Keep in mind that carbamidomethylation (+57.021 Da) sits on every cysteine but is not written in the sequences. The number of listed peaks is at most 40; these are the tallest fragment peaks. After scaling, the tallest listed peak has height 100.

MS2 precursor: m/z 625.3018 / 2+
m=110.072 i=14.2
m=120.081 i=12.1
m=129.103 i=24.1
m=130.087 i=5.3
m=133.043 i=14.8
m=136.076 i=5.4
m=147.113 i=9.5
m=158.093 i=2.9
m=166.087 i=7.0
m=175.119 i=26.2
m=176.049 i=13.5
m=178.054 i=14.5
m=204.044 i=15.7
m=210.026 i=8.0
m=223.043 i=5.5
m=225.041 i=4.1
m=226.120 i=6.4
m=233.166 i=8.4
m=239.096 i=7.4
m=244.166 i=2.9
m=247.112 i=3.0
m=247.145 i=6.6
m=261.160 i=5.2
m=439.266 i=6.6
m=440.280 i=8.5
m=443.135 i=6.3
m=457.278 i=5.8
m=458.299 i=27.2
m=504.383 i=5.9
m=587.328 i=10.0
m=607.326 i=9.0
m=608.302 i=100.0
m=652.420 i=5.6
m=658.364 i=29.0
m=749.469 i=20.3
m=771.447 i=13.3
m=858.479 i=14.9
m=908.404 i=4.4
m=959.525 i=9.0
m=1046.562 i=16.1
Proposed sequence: (carb)-CSTSIANQAVR
P(correct): 0.99
Alternative assignments: none
Modifications: carbamylation on the N-terminus
Elemental formula: C48H84N18O19S
Theoretical neutral mass: 1248.5881 Da
Explained intensity: 32%
Bond coverage: 7 of 10
From protein: PDZ and LIM domain protein 2 (PDLIM2, Q96JY6)
Position in protein: 289-299
Precursor neutral mass: 1248.589 Da
Labelled peaks: 133.043 C(cam) immonium; 158.093 y1-NH3; 175.119 y1; 176.049 a1; 204.044 b1; 587.328 y5; 658.364 y6; 771.447 y7; 858.479 y8; 959.525 y9; 1046.562 y10

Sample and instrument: Taxonomy: Homo sapiens. Conditions of this sample: material: liver tissue; method: LC-MS/MS, Q Exactive HF. The sample was digested using trypsin. Fragmentation used: HCD.